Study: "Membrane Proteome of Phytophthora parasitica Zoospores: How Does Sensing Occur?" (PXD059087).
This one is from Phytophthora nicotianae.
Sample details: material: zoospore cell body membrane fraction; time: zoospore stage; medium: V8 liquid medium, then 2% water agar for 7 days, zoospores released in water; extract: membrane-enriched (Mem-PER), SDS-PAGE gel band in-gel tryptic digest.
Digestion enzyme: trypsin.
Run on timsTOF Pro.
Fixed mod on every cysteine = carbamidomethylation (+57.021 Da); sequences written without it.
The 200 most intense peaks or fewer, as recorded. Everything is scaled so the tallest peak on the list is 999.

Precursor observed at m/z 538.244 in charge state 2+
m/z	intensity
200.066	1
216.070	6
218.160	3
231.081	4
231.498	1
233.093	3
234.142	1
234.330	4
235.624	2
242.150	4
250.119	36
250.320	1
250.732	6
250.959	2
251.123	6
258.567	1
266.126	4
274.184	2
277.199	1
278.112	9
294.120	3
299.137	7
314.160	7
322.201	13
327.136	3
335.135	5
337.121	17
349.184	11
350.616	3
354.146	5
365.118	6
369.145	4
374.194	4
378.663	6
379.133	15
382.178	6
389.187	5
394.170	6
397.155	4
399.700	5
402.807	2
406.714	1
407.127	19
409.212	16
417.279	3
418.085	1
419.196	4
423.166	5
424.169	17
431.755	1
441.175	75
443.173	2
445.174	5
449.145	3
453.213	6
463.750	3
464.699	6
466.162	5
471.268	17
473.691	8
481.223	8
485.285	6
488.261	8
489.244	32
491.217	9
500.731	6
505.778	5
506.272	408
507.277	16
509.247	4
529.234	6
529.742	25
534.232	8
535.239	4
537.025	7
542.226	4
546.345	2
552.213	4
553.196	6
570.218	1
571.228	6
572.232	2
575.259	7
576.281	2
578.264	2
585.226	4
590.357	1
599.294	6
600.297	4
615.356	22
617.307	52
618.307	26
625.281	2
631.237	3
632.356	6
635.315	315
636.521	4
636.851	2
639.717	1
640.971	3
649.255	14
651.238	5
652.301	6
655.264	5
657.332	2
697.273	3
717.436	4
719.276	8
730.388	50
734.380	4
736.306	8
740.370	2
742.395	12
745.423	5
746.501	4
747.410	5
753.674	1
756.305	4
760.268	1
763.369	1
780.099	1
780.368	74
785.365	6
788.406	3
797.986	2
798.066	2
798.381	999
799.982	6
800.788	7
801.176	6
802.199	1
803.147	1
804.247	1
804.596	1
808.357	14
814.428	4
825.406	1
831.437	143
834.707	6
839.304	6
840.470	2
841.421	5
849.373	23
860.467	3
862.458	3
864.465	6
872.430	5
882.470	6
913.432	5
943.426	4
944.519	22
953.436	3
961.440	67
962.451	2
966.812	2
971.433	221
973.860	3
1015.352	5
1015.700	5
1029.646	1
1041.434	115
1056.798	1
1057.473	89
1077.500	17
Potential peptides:
1. NYYEPSFR (prob. 0.99)
PTMs: none
Molecular formula: C50H66N12O15
Theoretical neutral mass: 1074.4771 Da
Explained intensity: 63%
Cleavages seen: 5 of 7
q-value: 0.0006
Order not fixed by the main ion series: S6-R8
Matched peaks: 409.212 -> y3, 506.272 -> y4, 635.315 -> y5, 798.381 -> y6, 961.440 -> y7, 481.223 -> y7^2, 278.112 -> b2, 441.175 -> b3, 570.218 -> b4, 488.261 -> y4-H2O, 489.244 -> y4-NH3, 617.307 -> y5-H2O, 780.368 -> y6-H2O, 943.426 -> y7-H2O, 423.166 -> b3-H2O, 552.213 -> b4-H2O, 553.196 -> b4-NH3, 649.255 -> b5-H2O, 250.119 -> a2, 542.226 -> a4, 529.234 -> p-H2O^2, 299.137 -> int. YY-CO, 327.136 -> int. YY, 507.277 -> y4 isotope, 618.307 -> y5-H2O isotope, 962.451 -> y7 isotope